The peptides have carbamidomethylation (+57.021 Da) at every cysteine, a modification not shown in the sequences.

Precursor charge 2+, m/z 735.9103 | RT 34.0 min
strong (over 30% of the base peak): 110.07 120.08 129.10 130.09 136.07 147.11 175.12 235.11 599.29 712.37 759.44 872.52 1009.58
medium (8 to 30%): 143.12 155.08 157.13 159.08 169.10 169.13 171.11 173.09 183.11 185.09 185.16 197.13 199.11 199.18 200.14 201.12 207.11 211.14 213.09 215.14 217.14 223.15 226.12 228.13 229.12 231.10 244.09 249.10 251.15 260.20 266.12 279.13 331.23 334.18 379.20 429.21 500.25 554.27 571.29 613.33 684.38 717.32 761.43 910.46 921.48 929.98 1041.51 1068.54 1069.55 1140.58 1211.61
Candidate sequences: {"YAVQHIPTMVALK": 0.99}
Chemical formula: C68H111N17O17S
Matched intensity: 71%
Measured neutral mass: 1469.806 Da
Fragment assignments: y(1) (147.11) | y(2) (260.20) | y(3) (331.23) | y(7) (759.44) | y(8) (872.52) | y(9) (1009.58) | b(2) (235.11) | b(3) (334.18) | b(5) (599.29) | b(6) (712.37) | b(8) (910.46) | b(9) (1041.51) | b(10) (1140.58) | b(11) (1211.61) | y(1)-H2O (129.10) | y(1)-NH3 (130.09) | a(2) (207.11) | a(5) (571.29) | a(6) (684.38) | internal-AV-CO (143.12) | internal-AV (171.11) | internal-PT (199.11) | internal-VQ-CO (200.14) | internal-IP (211.14) | internal-HI-CO (223.15) | internal-VQ (228.13) | internal-HI (251.15) | internal-QH (266.12) | internal-QHI (379.20) | internal-PTMV (429.21) | internal-PTMVA (500.25) | internal-PTMVAL (613.33) | imm(H) (110.07) | imm(Y) (136.07)

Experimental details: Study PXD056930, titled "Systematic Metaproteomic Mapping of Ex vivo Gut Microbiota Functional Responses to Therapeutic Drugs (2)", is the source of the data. The sample: organism: human gut metagenome; material: feces (ex vivo cultured gut microbiota). The sample was digested using trypsin. Precursors were fragmented using HCD; instrument: Orbitrap Exploris 480.